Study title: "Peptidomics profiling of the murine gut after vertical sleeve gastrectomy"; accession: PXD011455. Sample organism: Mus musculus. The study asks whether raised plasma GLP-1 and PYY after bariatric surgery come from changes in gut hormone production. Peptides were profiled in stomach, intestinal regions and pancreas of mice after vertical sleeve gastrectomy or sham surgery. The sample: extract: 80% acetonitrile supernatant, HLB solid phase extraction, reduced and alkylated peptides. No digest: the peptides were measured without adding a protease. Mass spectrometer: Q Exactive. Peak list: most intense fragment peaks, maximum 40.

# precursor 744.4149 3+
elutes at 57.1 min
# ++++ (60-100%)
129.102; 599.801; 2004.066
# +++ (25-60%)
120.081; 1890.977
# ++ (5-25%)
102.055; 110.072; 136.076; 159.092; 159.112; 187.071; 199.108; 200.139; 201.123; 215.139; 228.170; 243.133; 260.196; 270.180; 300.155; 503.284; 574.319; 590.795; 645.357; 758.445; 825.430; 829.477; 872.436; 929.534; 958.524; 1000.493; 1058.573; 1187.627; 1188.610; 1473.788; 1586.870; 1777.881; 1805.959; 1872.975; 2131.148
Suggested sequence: VKLIESKEAFQEALAAAGDKL (very high)
Error: +0.9 ppm
Matched intensity: 39%
Bond coverage: 10 of 20
Protein: Thioredoxin (Txn, P10639)
Species: Mus musculus
Residues whose order the peaks leave open: V1-K2, E5-Q11, A17-D19, K20-L21
Identified fragments: 260.196 -> y2+, 503.284 -> y5+, 574.319 -> y6+, 645.357 -> y7+, 758.445 -> y8+, 829.477 -> y9+, 958.524 -> y10+, 1777.881 -> y17+, 1890.977 -> y18+, 2004.066 -> y19+, 228.170 -> b2+, 1473.788 -> b13+, 1586.870 -> b14+, 1872.975 -> y18-H2O+, 102.055 -> imm. E, 120.081 -> imm. F